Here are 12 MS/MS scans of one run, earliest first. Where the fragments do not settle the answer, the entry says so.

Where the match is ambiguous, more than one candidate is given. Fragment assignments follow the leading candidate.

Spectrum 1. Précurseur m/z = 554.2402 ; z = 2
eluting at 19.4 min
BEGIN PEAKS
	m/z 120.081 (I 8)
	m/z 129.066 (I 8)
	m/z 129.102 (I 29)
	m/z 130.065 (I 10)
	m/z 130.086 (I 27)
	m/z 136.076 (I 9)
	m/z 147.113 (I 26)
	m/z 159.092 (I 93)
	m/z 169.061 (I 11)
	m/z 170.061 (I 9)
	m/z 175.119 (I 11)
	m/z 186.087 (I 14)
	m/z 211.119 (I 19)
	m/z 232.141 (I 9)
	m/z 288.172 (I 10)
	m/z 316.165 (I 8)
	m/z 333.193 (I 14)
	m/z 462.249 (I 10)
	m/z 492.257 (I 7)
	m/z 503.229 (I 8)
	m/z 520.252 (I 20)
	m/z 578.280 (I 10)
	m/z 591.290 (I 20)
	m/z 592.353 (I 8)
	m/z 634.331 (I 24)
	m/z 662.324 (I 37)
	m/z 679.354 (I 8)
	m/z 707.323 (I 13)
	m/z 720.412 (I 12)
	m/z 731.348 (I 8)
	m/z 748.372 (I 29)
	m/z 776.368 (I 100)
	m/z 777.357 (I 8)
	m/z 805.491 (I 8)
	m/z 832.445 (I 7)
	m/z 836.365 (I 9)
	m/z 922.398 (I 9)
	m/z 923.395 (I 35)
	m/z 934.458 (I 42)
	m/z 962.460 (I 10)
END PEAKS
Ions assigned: y1 (175.119), y2 (232.141), y4 (462.249), y8 (922.398), b2 (186.087), b2-NH3 (169.061)
Proposed sequence: GQSEEDMVGR
Posterior probability: 70%

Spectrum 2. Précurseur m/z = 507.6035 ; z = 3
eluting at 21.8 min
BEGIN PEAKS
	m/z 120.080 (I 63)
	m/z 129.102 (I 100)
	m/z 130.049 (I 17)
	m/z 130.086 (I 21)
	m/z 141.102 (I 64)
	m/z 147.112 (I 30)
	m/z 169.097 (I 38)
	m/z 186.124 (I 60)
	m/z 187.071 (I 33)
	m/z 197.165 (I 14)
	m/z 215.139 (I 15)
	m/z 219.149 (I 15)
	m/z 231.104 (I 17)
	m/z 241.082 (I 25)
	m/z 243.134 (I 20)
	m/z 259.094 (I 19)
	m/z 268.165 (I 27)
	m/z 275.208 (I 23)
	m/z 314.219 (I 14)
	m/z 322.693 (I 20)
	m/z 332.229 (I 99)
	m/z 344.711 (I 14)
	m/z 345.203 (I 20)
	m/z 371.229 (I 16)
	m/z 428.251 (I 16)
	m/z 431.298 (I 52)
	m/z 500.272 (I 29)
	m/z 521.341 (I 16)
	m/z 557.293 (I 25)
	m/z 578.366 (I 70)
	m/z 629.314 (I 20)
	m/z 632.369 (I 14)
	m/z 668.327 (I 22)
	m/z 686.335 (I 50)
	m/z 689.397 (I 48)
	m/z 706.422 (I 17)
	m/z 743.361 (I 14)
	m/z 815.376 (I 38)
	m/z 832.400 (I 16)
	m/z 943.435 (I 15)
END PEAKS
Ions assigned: y1 (147.112), y2 (332.229), y3 (431.298), y4 (578.366), y5 (706.422), b3 (371.229), b4 (500.272), b5 (629.314), b6 (686.335), b7 (815.376), b8 (943.435), y1-H2O (129.102), y1-NH3 (130.086), y2-H2O (314.219), y5-NH3 (689.397), y5-NH3(2+) (345.203), b6-H2O (668.327), internal EG (187.071), internal LE-CO (215.139), internal EE-H2O (241.082), internal LE (243.134), internal EE (259.094), imm. F (120.080)
Proposed sequence: KLEEEGEQFVK(cam)K
Posterior probability: 75%

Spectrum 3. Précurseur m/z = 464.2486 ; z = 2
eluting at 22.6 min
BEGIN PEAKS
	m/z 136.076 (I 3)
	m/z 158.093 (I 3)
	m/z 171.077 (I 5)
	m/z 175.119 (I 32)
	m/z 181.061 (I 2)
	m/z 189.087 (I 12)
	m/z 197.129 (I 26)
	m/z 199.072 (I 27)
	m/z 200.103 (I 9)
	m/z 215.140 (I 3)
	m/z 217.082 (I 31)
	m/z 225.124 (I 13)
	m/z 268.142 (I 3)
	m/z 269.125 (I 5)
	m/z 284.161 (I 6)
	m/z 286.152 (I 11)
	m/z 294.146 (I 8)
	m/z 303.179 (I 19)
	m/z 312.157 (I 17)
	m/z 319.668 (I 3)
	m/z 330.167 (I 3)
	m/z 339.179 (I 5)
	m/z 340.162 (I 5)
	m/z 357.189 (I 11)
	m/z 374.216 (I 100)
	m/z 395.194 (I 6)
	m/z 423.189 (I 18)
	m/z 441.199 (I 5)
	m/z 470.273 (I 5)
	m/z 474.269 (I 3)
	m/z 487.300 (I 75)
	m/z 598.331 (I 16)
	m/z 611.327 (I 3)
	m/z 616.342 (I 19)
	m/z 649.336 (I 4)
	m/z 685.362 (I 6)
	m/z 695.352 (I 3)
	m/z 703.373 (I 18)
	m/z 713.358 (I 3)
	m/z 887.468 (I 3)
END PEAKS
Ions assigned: y1 (175.119), y2 (303.179), y3 (374.216), y4 (487.300), y5 (616.342), y6 (703.373), b2 (225.124), b3 (312.157), b4 (441.199), y1-NH3 (158.093), y2-NH3 (286.152), y3-NH3 (357.189), y4-NH3 (470.273), y5-H2O (598.331), y6-H2O (685.362), b3-H2O (294.146), b4-H2O (423.189), a2 (197.129), a3 (284.161), internal SE-CO (189.087), internal SE-H2O (199.072), internal AQ (200.103), internal SE (217.082), internal LSE (330.167)
Proposed sequence: E(-h2o)LSEIAQR
Posterior probability: 85%
Mods: dehydration on E1
Elemental formula: C39H66N12O14
Intensity explained: 89%
Backbone bonds with an ion: 6 of 7

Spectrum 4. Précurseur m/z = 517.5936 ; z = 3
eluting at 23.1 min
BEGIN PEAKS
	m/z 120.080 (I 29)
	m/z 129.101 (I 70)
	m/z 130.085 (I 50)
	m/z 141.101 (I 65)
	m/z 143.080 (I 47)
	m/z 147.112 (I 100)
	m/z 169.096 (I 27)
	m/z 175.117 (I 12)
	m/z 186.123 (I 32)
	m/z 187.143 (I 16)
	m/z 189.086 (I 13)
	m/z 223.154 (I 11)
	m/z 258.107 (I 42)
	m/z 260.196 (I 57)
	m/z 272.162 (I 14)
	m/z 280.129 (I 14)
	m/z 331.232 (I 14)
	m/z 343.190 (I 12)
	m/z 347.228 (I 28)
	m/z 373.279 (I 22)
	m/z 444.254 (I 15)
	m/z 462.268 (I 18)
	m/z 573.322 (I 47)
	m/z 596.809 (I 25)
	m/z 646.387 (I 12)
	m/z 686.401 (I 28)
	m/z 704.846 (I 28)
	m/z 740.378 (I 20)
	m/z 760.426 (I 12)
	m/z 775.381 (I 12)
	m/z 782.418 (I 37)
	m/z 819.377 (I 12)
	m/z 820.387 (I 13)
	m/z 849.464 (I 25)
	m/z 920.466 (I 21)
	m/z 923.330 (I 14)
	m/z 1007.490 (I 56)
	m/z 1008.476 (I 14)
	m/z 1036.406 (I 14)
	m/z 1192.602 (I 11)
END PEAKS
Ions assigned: y1 (147.112), y2 (260.196), y3 (373.279), y3(2+) (187.143), y5 (646.387), y6 (760.426), y7 (920.466), y8 (1007.490), y9 (1192.602), y9(2+) (596.809), y11(2+) (704.846), y12(2+) (740.378), b2 (143.080), y1-H2O (129.101), y1-NH3 (130.085)
Proposed sequence: AASEK(cam)SC(cam)NC(cam)LLLK
Posterior probability: 90%
Mods: carbamidomethylation on K5, carbamidomethylation on C7 and carbamidomethylation on C9
Elemental formula: C63H111N19O22S2
Intensity explained: 49%
Backbone bonds with an ion: 10 of 12

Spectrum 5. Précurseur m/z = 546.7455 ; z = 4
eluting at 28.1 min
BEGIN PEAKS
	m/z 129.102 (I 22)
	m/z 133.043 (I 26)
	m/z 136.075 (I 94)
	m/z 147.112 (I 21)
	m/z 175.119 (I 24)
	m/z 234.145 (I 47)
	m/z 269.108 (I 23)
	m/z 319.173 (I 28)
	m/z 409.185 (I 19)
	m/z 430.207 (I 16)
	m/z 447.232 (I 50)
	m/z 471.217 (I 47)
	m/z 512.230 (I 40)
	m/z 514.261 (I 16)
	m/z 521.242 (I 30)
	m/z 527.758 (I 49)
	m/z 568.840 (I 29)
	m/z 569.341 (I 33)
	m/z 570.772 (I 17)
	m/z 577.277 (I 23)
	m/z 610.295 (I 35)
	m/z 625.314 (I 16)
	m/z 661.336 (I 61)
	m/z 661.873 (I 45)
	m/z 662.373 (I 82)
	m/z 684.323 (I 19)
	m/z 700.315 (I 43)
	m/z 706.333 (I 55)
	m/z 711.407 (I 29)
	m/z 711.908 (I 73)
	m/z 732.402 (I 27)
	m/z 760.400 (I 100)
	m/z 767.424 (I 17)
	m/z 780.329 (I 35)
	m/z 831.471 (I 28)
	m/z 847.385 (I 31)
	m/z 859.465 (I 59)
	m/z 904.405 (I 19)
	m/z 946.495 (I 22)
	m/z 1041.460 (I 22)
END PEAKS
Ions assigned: y1 (175.119), y5 (684.323), y6 (847.385), y7 (1041.460), y7(2+) (521.242), y8(2+) (570.772), y11(2+) (700.315), y12(2+) (780.329), b2 (269.108), b5 (512.230), b6 (625.314), internal DVH(cam) (409.185), imm. C(cam) (133.043), imm. Y (136.075)
Proposed sequence: MHSVGIC(cam)GSDVH(cam)YWEHGR
Posterior probability: 70%

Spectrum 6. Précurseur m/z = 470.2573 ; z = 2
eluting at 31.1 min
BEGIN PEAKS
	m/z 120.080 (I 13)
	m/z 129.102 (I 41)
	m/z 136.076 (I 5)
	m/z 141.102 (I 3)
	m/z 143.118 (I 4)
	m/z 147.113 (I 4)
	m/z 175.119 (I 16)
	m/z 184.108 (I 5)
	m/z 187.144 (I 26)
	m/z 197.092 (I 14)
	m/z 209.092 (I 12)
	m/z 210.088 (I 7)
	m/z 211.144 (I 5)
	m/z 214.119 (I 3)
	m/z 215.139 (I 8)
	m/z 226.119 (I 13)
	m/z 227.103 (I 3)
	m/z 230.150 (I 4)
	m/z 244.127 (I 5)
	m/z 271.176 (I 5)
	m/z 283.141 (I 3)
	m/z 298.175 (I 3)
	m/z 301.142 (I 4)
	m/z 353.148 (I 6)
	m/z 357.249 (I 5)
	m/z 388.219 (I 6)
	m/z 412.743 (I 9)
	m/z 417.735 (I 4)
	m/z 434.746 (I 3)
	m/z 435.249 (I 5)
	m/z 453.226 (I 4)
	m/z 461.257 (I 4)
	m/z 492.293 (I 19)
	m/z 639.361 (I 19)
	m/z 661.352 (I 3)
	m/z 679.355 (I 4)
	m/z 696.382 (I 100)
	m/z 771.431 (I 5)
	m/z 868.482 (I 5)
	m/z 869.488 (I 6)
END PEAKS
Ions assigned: y1 (175.119), y4 (492.293), y5 (639.361), y6 (696.382), y7(2+) (412.743), b2 (244.127), y2-NH3 (271.176), y6-NH3 (679.355), b2-H2O (226.119), b2-NH3 (227.103), b3-H2O (283.141), imm. F (120.080)
Proposed sequence: DKGFGFIR
Posterior probability: 90%
Mods: none
Elemental formula: C44H66N12O11
Intensity explained: 51%
Backbone bonds with an ion: 5 of 7

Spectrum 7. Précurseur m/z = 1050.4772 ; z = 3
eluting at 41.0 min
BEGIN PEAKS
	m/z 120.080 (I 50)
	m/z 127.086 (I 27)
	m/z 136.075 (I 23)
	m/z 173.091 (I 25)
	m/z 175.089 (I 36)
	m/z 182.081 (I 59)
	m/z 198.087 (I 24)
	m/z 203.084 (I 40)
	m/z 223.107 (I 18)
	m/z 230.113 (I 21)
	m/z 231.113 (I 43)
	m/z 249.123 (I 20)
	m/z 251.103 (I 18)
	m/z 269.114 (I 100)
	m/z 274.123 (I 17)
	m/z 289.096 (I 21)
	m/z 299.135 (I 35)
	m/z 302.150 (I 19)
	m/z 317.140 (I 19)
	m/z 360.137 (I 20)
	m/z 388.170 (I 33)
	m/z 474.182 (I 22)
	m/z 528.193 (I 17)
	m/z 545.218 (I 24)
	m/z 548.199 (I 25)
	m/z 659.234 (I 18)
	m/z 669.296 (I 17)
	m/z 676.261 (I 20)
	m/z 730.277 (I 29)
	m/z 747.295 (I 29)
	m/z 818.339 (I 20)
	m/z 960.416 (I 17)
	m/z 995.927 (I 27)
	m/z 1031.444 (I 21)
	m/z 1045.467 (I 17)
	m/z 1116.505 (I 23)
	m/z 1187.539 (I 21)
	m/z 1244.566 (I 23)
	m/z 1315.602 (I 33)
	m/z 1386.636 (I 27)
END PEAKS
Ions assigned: y1 (182.081), y2 (269.114), b2 (203.084), b3 (274.123), b4 (388.170), b5 (548.199), b6 (676.261), b7 (747.295), b8 (818.339), b19(2+) (960.416), b20(2+) (995.927), b21(2+) (1031.444), y2-H2O (251.103), b6-NH3 (659.234), b7-NH3 (730.277), a2 (175.089), internal AT (173.091), internal TQ (230.113), internal FT-H2O (231.113), internal FT (249.123), internal C(cam)Q (289.096), internal C(cam)QA (360.137), internal ANC(cam)Q (474.182), imm. F (120.080), imm. Y (136.075)
Proposed sequence: AMANC(cam)QAAQGQYVHTGSSGAAATQSLFTASY
Posterior probability: 90%
Mods: carbamidomethylation on C5
Elemental formula: C132H201N39O47S2
Intensity explained: 69%
Backbone bonds with an ion: 12 of 30

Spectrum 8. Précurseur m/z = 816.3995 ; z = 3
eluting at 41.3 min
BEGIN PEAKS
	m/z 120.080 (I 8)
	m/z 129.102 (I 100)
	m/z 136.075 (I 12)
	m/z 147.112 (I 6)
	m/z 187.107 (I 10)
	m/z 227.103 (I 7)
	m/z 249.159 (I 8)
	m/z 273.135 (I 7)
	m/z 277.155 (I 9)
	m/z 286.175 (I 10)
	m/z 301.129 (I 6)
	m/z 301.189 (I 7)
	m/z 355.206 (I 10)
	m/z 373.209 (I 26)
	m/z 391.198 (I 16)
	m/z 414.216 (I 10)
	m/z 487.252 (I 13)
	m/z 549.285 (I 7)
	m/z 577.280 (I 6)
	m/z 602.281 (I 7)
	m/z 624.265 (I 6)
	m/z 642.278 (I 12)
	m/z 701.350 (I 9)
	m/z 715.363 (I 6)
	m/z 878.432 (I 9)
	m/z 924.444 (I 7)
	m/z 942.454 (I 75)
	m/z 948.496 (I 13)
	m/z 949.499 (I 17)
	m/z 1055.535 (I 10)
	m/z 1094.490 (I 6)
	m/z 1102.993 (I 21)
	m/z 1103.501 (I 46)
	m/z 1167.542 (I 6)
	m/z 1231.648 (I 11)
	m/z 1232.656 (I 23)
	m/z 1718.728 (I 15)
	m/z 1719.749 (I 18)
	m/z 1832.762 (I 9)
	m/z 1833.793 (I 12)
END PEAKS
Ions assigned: y1 (147.112), y3 (373.209), y3(2+) (187.107), y4 (487.252), y5 (602.281), y6 (715.363), y7 (878.432), y17(2+) (1102.993), y1-H2O (129.102), y14-H2O (1832.762), y14-NH3 (1833.793), y17-NH3(2+) (1094.490), imm. F (120.080), imm. Y (136.075), y17(2+) iso1 (1103.501)
Proposed sequence: IKPTRPFC(cam)FFNC(cam)YLDNPEK at M+1
Posterior probability: 80%
Alternative assignments: IKPTRPFC(cam)FFN(deam)C(cam)YLDNPEK (prob. 10%)
A deamidated peptide is hard to tell from a heavier isotope of the unmodified one.

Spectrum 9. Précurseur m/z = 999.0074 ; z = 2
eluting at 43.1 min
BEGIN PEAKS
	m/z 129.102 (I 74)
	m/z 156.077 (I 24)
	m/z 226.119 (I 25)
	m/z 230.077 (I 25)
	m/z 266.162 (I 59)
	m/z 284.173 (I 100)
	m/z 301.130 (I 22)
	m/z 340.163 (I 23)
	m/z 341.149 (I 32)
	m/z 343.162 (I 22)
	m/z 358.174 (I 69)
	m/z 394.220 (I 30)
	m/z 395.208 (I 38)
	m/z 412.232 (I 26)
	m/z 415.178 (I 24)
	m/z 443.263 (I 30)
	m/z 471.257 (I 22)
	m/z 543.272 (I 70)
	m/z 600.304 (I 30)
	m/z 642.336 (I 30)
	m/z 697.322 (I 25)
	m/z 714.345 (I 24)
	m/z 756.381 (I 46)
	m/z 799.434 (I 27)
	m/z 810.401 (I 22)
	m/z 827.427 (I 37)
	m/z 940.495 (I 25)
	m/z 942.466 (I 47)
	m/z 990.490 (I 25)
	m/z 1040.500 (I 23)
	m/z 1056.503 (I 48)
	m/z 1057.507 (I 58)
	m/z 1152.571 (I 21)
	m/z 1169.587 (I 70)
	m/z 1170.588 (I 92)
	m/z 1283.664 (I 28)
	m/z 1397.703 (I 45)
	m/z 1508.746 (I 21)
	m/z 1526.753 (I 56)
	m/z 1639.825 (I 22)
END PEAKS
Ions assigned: y2 (284.173), y3 (412.232), y4 (543.272), y5 (642.336), y6 (756.381), y7 (942.466), y8 (1057.507), y9 (1170.588), y10 (1283.664), y11 (1397.703), y12 (1526.753), y13 (1639.825), b3 (358.174), b4 (471.257), b5 (600.304), b6 (714.345), b7 (827.427), y1-H2O (129.102), y2-H2O (266.162), y3-H2O (394.220), y3-NH3 (395.208), y12-H2O (1508.746), b2-NH3 (226.119), b3-H2O (340.163), b3-NH3 (341.149), b6-NH3 (697.322), b7-NH3 (810.401), a4 (443.263), a7 (799.434), precursor-NH3(2+) (990.490), internal ND (230.077), internal WN (301.130), internal NDI (343.162)
Proposed sequence: KNDIENILN(deam)WNVMQHK
Posterior probability: 65%
Alternative assignments: KNDIENILNWNVMQHK at M+1 (prob. 25%)
A deamidated peptide is hard to tell from a heavier isotope of the unmodified one.

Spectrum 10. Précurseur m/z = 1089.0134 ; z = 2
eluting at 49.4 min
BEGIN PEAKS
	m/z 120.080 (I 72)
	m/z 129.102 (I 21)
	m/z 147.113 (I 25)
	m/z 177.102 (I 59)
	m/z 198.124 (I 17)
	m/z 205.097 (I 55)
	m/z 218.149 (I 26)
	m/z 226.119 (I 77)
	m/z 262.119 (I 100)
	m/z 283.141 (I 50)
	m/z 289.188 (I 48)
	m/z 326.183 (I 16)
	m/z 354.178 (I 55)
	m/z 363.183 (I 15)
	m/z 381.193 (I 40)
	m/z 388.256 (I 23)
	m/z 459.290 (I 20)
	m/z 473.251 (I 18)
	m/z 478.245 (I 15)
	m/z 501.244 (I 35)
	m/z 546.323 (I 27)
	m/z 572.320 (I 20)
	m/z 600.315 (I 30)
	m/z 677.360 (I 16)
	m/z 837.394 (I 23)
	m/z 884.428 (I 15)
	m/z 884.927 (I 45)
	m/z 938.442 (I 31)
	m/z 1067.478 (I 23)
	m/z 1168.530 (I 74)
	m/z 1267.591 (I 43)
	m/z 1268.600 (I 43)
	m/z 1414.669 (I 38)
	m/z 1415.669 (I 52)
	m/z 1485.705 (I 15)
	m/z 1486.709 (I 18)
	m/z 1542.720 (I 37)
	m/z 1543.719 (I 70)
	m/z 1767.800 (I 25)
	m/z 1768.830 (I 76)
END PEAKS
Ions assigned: y1 (147.113), y2 (218.149), y3 (289.188), y4 (388.256), y5 (459.290), y6 (546.323), y7 (677.360), y8 (837.394), y9 (938.442), y10 (1067.478), y11 (1168.530), y12 (1267.591), y13 (1414.669), y14 (1485.705), y15 (1542.720), y17(2+) (884.428), b2 (205.097), b3 (262.119), y1-H2O (129.102), a2 (177.102), internal PQ-CO (198.124), internal PQ (226.119), internal PQG (283.141), internal PQGA (354.178), internal PQGAF (501.244), internal PQGAFV (600.315), imm. F (120.080), y17(2+) iso1 (884.927), y12 iso1 (1268.600), y13 iso1 (1415.669), y14 iso1 (1486.709), y15 iso1 (1543.719)
Proposed sequence: GFGFPQGAFVTETC(cam)MSAVAAK at M+1
Posterior probability: 90%
Alternative assignments: GFGFPQ(deam)GAFVTETC(cam)MSAVAAK (prob. 5%)
A deamidated peptide is hard to tell from a heavier isotope of the unmodified one.
Mods: carbamidomethylation on C14
Elemental formula: C97H146N24O29S2
Intensity explained: 85%
Backbone bonds with an ion: 18 of 20

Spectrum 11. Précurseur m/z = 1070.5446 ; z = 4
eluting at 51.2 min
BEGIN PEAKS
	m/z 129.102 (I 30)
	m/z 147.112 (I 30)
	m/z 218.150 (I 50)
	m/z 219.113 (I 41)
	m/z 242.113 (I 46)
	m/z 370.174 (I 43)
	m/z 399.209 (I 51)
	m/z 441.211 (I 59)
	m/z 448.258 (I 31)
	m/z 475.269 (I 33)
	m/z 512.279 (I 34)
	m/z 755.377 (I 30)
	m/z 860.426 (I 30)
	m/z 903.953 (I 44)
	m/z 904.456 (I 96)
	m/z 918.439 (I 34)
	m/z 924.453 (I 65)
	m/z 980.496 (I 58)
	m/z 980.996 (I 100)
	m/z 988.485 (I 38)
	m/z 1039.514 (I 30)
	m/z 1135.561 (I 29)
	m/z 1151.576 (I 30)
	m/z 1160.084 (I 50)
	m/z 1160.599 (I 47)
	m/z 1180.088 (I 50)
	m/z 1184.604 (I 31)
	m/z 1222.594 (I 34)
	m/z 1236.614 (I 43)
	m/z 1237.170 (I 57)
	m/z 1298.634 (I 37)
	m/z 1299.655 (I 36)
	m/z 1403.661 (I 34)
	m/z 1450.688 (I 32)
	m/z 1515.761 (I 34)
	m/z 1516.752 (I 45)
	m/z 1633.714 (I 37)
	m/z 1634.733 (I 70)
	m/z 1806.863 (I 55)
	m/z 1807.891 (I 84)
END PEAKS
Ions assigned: y1 (147.112), y2 (218.150), y4 (448.258), y10 (1135.561), y16 (1806.863), y16(2+) (903.953), b2 (219.113), b8 (755.377), b14 (1403.661), b15 (1516.752), b18(2+) (924.453), b19(2+) (980.996), b22(2+) (1151.576), b23(2+) (1180.088), b24(2+) (1236.614), y1-H2O (129.102), y9-H2O (980.496), internal GIPM (399.209), y16(2+) iso1 (904.456)
Proposed sequence: AFITHGGAN(deam)GLYEAIHHGIPMIGIPLFGEQHDNIAHMVAK at M+1
Posterior probability: 75%
Alternative assignments: AFITHGGANGLYEAIHHGIPMIGIPLFGEQ(deam)HDNIAHMVAK at M+1 (prob. 10%)

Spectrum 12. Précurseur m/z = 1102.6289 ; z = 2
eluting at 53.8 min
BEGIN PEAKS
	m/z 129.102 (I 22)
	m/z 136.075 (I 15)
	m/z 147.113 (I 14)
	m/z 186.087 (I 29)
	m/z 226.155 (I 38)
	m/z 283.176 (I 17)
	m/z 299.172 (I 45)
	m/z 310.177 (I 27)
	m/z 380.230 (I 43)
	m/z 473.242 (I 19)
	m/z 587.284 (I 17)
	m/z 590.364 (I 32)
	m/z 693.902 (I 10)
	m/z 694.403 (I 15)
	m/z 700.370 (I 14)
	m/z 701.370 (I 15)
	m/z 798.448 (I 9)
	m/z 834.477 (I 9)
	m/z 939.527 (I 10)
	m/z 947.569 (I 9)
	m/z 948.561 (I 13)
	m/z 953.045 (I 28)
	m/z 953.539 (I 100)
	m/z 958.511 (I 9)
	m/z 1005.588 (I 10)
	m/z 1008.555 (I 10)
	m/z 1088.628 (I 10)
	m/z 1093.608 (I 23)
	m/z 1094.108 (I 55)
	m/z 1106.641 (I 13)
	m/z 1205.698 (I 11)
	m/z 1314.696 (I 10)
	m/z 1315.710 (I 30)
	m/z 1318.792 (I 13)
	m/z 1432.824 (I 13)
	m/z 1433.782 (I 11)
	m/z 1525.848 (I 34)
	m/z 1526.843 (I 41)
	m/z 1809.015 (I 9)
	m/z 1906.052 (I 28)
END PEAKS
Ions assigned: y1 (147.113), y2 (310.177), y3 (473.242), y4 (587.284), y5 (700.370), y11 (1314.696), b2 (186.087), b3 (299.172), y1-H2O (129.102), b14-NH3(2+) (693.902), internal GPK (283.176), internal PGPK (380.230), internal PGPKPL (590.364), imm. Y (136.075), b14-NH3(2+) iso1 (694.403), y5 iso1 (701.370), y11 iso1 (1315.710)
Proposed sequence: QGIPGPKPLPFLGTVLNYYK at M+2
Posterior probability: 90%
Mods: none
Elemental formula: C107H164N24O26
Intensity explained: 42%
Backbone bonds with an ion: 8 of 19

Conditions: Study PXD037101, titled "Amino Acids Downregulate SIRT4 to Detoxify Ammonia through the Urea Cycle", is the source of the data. Origin (species): Mus musculus. The study asks how amino acids regulate ammonia removal and shows that SIRT4 removes lysine carbamylation from ornithine transcarbamylase (OTC K307) to inactivate it. These two runs are carbamyl-lysine-enriched peptide analyses of mouse liver, used to screen for carbamylated proteins. Recorded for this sample: material: liver; extract: carbamyl-lysine peptide immunoenrichment. Digestion of the proteins employed trypsin. Spectra were acquired by HCD fragmentation; the instrument was Orbitrap Fusion Lumos.